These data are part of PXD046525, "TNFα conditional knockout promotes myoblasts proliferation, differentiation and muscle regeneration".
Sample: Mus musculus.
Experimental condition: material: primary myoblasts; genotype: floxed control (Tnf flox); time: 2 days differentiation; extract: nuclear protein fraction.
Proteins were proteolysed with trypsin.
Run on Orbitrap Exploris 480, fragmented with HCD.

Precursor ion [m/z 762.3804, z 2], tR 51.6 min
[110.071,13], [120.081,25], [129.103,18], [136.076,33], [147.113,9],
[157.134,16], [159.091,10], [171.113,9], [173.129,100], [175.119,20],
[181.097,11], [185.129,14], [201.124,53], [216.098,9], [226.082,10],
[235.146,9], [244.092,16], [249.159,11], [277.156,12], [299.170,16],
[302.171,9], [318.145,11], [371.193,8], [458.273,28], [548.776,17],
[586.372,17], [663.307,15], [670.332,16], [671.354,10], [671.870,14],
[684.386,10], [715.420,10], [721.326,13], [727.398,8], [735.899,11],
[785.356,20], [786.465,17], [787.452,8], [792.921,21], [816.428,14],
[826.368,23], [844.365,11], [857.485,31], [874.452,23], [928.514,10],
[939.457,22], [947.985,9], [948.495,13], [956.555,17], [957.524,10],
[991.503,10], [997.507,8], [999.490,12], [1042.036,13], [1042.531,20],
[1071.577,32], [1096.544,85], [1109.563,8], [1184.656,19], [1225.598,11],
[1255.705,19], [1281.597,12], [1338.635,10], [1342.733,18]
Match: ALNEPTIDYGFQR
Posterior probability: 99%
Bond coverage: 7 of 12
Neutral mass: 1522.746 Da
Cleavage: one end was not made by the enzyme
Matched peaks:
y9	1096.54
imm. Y	136.08
imm. F	120.08
y1	175.12
y6	785.36
y9^2	548.78
y5	670.33
a2	157.13
b3	299.17
b2	185.13
y8	999.49